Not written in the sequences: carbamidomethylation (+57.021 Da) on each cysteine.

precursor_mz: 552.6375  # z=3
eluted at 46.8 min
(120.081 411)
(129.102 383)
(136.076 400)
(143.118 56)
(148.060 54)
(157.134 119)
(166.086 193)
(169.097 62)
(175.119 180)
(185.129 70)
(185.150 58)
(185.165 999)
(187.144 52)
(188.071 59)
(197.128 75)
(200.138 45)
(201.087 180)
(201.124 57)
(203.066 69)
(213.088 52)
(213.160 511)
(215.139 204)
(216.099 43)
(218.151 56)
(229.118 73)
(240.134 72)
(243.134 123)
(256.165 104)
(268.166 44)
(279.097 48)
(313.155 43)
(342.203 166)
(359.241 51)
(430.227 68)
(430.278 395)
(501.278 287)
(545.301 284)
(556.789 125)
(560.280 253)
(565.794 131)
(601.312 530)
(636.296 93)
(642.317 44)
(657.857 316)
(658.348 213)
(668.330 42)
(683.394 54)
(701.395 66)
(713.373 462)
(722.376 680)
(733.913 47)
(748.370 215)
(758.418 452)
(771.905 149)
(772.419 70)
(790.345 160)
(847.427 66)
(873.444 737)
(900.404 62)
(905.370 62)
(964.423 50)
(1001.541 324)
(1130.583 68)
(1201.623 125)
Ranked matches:
- LVEIAEKDGGVDAAIR (near certain)
Modifications: none
Molecular formula: C71H122N20O25
Monoisotopic mass: 1654.8890 Da
Intensity explained: 68%
Backbone bonds with an ion: 13 of 15
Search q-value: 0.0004
Measured neutral mass: 1654.891 Da
Order taken from the database: G10-V11, A14-I15
Labelled peaks: 175.119 y1, 359.241 y3, 430.278 y4, 545.301 y5, 701.395 y7, 758.418 y8, 873.444 y9, 1001.541 y10, 501.278 y10++, 1130.583 y11, 565.794 y11++, 1201.623 y12, 601.312 y12++, 657.857 y13++, 722.376 y14++, 771.905 y15++, 213.160 b2, 342.203 b3, 556.789 y11-H2O++, 713.373 y14-H2O++, 185.165 a2, 157.134 internal-IA-CO, 185.129 internal-IA, 201.087 internal-AE, 201.124 internal-VE-CO, 215.139 internal-EI-CO, 229.118 internal-VE, 243.134 internal-EI, 256.165 internal-AAI

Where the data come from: Enzyme: trypsin. Fragmentation: HCD; instrument: Q Exactive.